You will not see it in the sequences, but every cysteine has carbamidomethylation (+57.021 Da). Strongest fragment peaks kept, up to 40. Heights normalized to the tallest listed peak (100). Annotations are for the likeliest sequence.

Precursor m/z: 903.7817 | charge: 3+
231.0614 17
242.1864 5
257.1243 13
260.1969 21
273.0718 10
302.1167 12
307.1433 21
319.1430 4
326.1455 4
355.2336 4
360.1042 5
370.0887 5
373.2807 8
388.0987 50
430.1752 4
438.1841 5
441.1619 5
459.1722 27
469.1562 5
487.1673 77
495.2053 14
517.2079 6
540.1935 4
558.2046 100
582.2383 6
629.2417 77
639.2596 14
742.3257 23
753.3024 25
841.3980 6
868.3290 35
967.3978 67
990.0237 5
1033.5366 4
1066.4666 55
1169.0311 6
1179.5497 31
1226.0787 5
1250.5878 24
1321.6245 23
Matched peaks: 260.1969 = y_2 +LK | 373.2807 = y_3 +I | 302.1167 = b_2 +[+42.0106]-MQ | 430.1752 = b_3 +Q | 517.2079 = b_4 +S | 1169.0311 = b_20(2+) | 242.1864 = y_2-H2O
Leading candidate: [+42.0106]-MQQSQSHGQNEIEALRQEAEILK (60%)

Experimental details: The digest was prepared with trypsin. The data come from Q Exactive.